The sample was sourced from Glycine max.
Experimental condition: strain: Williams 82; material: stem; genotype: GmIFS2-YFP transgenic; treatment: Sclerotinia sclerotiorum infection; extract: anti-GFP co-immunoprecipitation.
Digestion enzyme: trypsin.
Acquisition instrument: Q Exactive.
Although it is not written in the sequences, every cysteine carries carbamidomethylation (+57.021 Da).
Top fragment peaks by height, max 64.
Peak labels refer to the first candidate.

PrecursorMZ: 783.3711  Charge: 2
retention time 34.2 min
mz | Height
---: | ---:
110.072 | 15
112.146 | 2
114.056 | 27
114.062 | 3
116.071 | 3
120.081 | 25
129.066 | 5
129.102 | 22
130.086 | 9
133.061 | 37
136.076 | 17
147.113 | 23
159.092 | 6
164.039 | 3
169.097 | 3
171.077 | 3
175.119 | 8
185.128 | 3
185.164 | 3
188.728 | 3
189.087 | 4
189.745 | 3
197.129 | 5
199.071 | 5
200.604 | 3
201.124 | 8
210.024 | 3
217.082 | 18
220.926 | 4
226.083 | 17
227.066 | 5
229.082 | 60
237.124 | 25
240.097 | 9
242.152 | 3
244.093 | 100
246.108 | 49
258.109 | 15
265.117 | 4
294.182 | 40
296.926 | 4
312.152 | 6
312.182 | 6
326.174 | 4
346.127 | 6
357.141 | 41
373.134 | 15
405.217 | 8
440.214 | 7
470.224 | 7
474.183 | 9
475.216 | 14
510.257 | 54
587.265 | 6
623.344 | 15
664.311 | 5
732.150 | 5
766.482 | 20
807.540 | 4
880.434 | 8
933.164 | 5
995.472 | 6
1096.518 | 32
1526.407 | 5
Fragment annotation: {"b2": 229.082, "y4": 510.257, "b3": 357.141, "y2": 294.182, "y9": 1096.518, "b1": 114.056, "immonium F": 120.081, "y1": 147.113, "y1-H2O": 129.102, "DEQ internal": 373.134, "y5": 623.344, "TDEQ internal": 474.183, "y1-NH3": 130.086, "y7": 880.434, "y3-H2O": 405.217, "b4": 470.224, "TDE internal": 346.127, "y8": 995.472}
Candidate: [Acetyl]-ADQLTDEQISEFK [secure, 99%]
Modified residues: acetylation on the N-terminus
Mass error: +1.3 ppm
Bond coverage: 10 of 12